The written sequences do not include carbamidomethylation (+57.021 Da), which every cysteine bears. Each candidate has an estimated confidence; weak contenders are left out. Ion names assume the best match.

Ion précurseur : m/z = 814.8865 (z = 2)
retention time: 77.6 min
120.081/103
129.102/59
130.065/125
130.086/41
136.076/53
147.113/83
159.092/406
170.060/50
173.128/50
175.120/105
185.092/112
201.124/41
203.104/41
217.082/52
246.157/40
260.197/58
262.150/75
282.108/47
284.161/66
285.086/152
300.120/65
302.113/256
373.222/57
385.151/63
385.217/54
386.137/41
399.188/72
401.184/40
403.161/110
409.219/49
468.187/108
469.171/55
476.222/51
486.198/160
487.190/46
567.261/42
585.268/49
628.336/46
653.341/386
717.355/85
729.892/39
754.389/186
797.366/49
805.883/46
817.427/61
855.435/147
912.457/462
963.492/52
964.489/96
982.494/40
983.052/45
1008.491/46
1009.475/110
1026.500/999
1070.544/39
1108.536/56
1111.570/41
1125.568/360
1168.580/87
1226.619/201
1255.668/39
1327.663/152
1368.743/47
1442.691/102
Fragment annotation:
175.120 y1 +R
262.150 y2 +S
409.219 y3 +F
653.341 y5 +PF
754.389 y6 +T
855.435 y7 +T
912.457 y8 +G
1026.500 y9 +N
1125.568 y10 +V
1226.619 y11 +T
1327.663 y12 +T
1442.691 y13 +D
302.113 b2 +WD
403.161 b3 +T
1008.491 y9-H2O
1009.475 y9-NH3
1108.536 y10-NH3
385.151 b3-H2O
486.198 b4-H2O
585.268 b5-H2O
805.883 p-H2O²⁺
173.128 internal TV-CO
185.092 internal TT-H2O
201.124 internal TV
203.104 internal TT
217.082 internal DT
120.081 immonium F
159.092 immonium W
Likeliest peptide: WDTTVNGTTPFFSR, 99%
Elemental formula: C74H105N19O23 | Monoisotopic mass: 1627.7631 Da | Precursor mass error: -2.8 ppm | Matched intensity: 69% | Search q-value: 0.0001 | Residues the ladder does not order: P10-F11

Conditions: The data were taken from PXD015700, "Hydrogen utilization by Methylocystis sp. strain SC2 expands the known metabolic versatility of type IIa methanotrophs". The sample comes from Methylocystis hydrogenophila. Recorded for this sample: strain: SC2; material: cells. Proteolysis was carried out with trypsin. Mass spectrometer used: Q Exactive.